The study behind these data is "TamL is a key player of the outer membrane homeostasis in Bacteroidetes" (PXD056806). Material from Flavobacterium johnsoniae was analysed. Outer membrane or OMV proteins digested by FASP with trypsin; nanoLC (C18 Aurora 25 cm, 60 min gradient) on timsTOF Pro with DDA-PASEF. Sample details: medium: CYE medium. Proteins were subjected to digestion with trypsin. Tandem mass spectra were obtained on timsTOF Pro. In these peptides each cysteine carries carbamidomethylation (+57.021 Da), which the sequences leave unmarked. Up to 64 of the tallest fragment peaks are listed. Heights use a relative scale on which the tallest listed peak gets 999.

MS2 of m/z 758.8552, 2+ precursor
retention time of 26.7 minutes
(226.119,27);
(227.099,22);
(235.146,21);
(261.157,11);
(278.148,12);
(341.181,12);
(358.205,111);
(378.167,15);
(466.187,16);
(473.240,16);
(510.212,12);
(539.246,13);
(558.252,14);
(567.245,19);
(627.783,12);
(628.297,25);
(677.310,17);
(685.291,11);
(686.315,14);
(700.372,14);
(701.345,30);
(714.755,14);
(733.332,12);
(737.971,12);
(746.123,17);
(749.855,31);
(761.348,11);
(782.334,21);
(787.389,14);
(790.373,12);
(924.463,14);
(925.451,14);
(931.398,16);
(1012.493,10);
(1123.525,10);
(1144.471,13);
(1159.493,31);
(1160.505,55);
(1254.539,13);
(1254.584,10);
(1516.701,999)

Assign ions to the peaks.
m/z 261.157: y2 +NK
m/z 358.205: y3 +P
m/z 473.240: y4 +D
m/z 700.372: y6 +NI
m/z 787.389: y7 +S
m/z 924.463: y8 +H
m/z 1254.584: y11 +DQS
m/z 627.783: y11^2
m/z 677.310: y12^2 +V
m/z 378.167: b3 +YVD
m/z 931.398: b8
m/z 1159.493: b10 +ID
m/z 341.181: y3-NH3
m/z 235.146: a2
m/z 749.855: precursor-H2O^2
m/z 1516.701: precursor

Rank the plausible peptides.
YVDQSHSNIDPNK
ID confidence: 99%

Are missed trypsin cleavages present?
None present.